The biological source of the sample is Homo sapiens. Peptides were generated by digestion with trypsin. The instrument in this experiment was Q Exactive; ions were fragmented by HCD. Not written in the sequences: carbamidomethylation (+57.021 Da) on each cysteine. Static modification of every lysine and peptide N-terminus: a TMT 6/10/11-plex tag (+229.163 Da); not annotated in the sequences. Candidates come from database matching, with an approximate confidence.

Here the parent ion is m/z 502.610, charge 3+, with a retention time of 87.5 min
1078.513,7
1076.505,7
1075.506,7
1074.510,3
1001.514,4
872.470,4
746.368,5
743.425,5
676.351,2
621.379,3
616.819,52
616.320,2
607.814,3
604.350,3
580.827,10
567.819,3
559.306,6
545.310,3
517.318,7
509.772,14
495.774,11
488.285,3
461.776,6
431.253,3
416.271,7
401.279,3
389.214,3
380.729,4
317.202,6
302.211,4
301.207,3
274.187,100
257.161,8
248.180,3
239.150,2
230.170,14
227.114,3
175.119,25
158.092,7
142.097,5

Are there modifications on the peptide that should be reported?
Modifications to report: none.

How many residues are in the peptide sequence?
Residues: 11.

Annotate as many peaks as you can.
y1 175.119 | y2 274.187 | y3 389.214 | y4 488.285 | y6 746.368 | b1 317.202 | b2 416.271 | b3 517.318 | b4 604.350 | b5(2+) 380.729 | b7(2+) 509.772 | b8(2+) 559.306 | b9(2+) 616.819 | y1-NH3 158.092 | y2-NH3 257.161 | b5-NH3 743.425 | b6-NH3 872.470 | b7-NH3 1001.514 | b9-H2O(2+) 607.814 | cleaved tag 230.170

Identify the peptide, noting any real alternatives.
SVTSREEVDVR
ID confidence: near certain

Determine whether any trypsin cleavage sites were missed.
The sequence shows 1: after R5.

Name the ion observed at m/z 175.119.
That peak, m/z 175.119, is y1: the last residue (R), charge 1+.

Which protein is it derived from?
Histidine--tRNA ligase, cytoplasmic (HARS1, P12081), residues 480 to 490.

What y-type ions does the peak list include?
y1, y2, y3, y4 and y6.